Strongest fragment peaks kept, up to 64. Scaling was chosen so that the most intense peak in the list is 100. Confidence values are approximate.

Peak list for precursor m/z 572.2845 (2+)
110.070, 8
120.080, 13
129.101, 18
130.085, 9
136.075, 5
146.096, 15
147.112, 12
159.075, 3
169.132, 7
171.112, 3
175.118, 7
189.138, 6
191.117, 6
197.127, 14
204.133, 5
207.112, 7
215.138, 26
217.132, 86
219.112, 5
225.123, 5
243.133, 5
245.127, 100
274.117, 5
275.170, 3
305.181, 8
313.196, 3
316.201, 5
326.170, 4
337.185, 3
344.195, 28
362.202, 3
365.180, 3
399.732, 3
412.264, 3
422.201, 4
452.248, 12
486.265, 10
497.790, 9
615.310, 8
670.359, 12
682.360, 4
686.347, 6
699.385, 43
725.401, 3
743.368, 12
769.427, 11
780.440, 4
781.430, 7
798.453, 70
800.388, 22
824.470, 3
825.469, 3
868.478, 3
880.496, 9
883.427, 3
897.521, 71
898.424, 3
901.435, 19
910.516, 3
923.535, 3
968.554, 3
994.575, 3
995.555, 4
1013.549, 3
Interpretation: ELTGGAYFGTK
ID confidence: 99%
Precursor error: -5.5 ppm; Measured neutral mass: 1142.554 Da; Stretches of unproven order: E1-L2, G9-T10
Ion assignments: [(215.138, "a2"), (800.388, "y8"), (901.435, "y9"), (129.101, "y1-H2O"), (120.080, "immonium F"), (743.368, "y7"), (147.112, "y1"), (452.248, "y4"), (130.085, "y1-NH3"), (615.310, "y5"), (305.181, "y3"), (686.347, "y6"), (136.075, "immonium Y"), (243.133, "b2"), (225.123, "b2-H2O"), (326.170, "b3-H2O"), (883.427, "y9-H2O")]

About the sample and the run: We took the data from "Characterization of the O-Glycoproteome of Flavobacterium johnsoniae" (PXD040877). Taxonomy: Flavobacterium johnsoniae UW101. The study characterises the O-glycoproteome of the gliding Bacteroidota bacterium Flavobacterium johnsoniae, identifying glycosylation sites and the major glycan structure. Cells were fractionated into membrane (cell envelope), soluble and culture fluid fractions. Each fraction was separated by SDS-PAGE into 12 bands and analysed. Sample conditions: strain: UW101; material: soluble fraction; extract: SDS-PAGE gel bands, trypsin digest. The protease used was trypsin. Run on Orbitrap Fusion Lumos.